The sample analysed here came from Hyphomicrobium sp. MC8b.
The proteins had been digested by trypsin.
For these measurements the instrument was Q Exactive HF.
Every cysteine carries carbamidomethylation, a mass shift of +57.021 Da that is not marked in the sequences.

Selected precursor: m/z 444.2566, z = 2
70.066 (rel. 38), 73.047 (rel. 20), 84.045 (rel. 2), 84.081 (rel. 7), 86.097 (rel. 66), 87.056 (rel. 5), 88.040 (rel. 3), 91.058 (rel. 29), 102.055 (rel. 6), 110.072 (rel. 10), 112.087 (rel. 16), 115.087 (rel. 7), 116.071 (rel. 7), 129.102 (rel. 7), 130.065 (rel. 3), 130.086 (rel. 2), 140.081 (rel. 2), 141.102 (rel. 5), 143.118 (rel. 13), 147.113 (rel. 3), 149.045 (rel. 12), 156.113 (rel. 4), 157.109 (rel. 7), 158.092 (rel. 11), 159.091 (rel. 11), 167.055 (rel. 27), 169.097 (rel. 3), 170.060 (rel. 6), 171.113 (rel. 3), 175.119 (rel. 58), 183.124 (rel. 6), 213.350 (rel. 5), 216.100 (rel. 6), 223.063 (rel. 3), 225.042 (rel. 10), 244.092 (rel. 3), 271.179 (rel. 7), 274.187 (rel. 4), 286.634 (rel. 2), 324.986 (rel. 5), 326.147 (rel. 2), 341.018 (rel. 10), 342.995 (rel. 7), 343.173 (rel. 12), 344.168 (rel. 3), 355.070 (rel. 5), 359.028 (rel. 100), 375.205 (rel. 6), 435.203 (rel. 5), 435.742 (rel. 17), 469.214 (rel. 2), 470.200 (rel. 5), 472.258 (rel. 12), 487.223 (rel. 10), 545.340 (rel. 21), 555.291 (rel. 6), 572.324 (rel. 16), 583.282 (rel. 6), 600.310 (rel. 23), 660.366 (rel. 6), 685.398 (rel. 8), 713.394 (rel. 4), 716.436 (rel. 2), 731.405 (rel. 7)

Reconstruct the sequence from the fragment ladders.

The 2+ precursor at m/z 444.2566 corresponds to a neutral mass of 886.499 Da.

Take water plus a proton (19.018) as the start and read the y series from the C-terminus:
y1 175.119: +156.101 = R
y(n) 545.340: +370.221 = a stretch of undetermined residues
y(n) 660.366: +115.026 = D
y(n) 731.405: +71.039 = A
What is left from the last y ion to MH+: 156.10 = R

We read the b series from the N-terminus, starting from a proton (1.007):
b(n) 343.173: +342.166 = a gap, perhaps R + W
b(n) 487.223: +144.050 = a gap, perhaps G + S
b(n) 600.310: +113.087 = L/I
b(n) 713.394: +113.084 = L/I
(MH+ - H2O) less the final b ion: 156.10 = R

These singly charged ions give only part of the sequence: RAD(144.050 Da)LLR. Mass does not tell L from I, so L stands for either.

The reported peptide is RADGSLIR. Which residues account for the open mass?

- GS: calculated 144.053, observed 144.050
Peptide mass: 886.498 Da (calculated).

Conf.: very strong
Fragment assignments: 86.097 immonium L/I; 175.119 y1; 600.310 b6; 545.340 y5; 435.742 precursor-NH3²⁺; 112.087 immonium R-NH3; 343.173 b3; 158.092 y1-NH3; 487.223 b5; 685.398 a7; 731.405 y7; 157.109 y1-H2O; 271.179 y2-NH3; 583.282 b6-NH3; 660.366 y6; 470.200 b5-NH3; 713.394 b7; 88.040 immonium D; 244.092 int ADG; 326.147 b3-NH3; 469.214 b5-H2O